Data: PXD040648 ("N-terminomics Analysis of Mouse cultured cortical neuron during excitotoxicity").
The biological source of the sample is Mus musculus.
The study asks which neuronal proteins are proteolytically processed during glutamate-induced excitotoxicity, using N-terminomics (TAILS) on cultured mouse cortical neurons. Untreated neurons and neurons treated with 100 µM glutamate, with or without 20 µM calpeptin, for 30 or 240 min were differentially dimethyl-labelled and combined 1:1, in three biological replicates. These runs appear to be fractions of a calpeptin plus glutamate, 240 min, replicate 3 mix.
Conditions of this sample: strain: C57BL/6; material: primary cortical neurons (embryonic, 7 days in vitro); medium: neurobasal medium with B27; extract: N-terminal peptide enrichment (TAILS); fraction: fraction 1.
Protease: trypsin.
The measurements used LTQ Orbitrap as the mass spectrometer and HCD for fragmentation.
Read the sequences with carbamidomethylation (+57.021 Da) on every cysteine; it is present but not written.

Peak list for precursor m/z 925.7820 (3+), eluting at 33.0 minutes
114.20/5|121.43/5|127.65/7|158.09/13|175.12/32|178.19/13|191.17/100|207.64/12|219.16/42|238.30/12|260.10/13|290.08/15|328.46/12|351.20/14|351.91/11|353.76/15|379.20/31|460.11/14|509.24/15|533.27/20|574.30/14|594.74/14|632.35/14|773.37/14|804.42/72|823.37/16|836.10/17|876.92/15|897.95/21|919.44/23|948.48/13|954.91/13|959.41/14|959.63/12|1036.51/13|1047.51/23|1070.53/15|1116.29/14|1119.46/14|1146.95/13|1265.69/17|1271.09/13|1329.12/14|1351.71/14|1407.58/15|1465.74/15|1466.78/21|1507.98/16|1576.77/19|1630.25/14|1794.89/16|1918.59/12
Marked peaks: y1-NH3 at 158.09, y1 at 175.12, a2 at 191.17, b2 at 219.16, internal-VC at 260.10, internal-CE at 290.08, a3 at 351.20, b3 at 379.20, y4 at 533.27, y5 at 632.35, y7 at 804.42, y8 at 919.44, y9 at 1047.51, y20++ at 1070.53, y12 at 1351.71, b13-NH3 at 1407.58, y13 at 1465.74, y14-NH3 at 1576.77
Candidate: [Dimethyl:2H(4)]-SVCEQGTSTAEQNSGK[Dimethyl:2H(4)]QDATVQTER
Match confidence: low
Not ruled out: none in contention
Neutral mass: 2774.324 Da